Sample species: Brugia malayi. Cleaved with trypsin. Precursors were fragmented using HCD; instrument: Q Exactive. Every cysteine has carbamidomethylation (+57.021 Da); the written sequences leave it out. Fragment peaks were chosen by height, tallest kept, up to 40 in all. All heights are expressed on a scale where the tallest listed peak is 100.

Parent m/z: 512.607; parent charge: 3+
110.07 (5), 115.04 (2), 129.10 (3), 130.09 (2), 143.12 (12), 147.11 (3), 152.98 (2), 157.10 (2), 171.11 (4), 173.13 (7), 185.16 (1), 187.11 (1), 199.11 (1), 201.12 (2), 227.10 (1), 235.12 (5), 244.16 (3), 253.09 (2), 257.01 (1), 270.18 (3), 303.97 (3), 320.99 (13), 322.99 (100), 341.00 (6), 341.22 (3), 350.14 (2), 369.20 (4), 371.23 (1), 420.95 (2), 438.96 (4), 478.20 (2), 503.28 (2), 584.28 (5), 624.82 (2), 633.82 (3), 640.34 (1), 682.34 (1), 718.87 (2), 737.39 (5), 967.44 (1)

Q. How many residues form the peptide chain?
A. The peptide has 14 residues.

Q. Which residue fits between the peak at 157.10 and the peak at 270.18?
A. The step is 113.08; leucine or isoleucine (L/I) has residue mass 113.08 and matches it.

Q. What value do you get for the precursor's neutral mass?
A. Evaluating 3 × (m/z − 1.00728) gives 1534.799 Da.

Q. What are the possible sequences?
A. VGIVSLDDPHDQLK
Certainty: secure

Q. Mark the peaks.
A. imm H 110.07 | a2 129.10 | y1-NH3 130.09 | y1 147.11 | b2 157.10 | b3 270.18 | y6 2+ 369.20 | y3-NH3 371.23 | y4 503.28 | y10 2+ 584.28 | y11 2+ 633.82 | y5 640.34 | y13 2+ 718.87 | y6 737.39 | y8 967.44